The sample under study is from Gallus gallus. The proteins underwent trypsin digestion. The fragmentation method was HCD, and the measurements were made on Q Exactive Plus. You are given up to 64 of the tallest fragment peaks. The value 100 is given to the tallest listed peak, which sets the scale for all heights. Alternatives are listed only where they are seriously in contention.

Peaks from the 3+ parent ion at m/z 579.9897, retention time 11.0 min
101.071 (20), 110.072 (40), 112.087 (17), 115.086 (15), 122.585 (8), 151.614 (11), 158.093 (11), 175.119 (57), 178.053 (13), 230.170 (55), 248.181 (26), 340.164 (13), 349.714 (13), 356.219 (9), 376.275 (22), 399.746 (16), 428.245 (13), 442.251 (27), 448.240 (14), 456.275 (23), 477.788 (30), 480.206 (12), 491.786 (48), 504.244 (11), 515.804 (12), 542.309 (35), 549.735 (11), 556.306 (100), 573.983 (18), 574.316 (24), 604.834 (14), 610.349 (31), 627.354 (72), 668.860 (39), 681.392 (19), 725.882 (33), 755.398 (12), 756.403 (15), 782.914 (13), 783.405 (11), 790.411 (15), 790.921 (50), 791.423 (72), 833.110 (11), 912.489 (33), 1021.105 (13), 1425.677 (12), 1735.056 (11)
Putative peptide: (tmt)-SRPGAQGVEPQNLR
Probability: 98%
Precursor error: -0.7 ppm; Intensity explained: 59%; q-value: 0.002; Protein: GATA zinc finger domain containing 2B (GATAD2B, A0A8V1AI23); Protein positions: 408-421; Order not fixed by the main ion series: S1-A5
Marked peaks: immonium Q at 101.071, immonium R-NH3 at 112.087, y1-NH3 at 158.093, y1 at 175.119, tag ion at 230.170, PQN internal at 340.164, b5++ at 349.714, y7++ at 428.245, b7++ at 442.251, y8-NH3++ at 448.240, b2-NH3 at 456.275, b8++ at 491.786, b9++ at 556.306, precursor-H2O+++ at 573.983, precursor-NH3+++ at 574.316, b10++ at 604.834, b4-NH3 at 610.349, y5 at 627.354, b11++ at 668.860, b5-NH3 at 681.392, b12++ at 725.882, y6 at 756.403, y8 at 912.489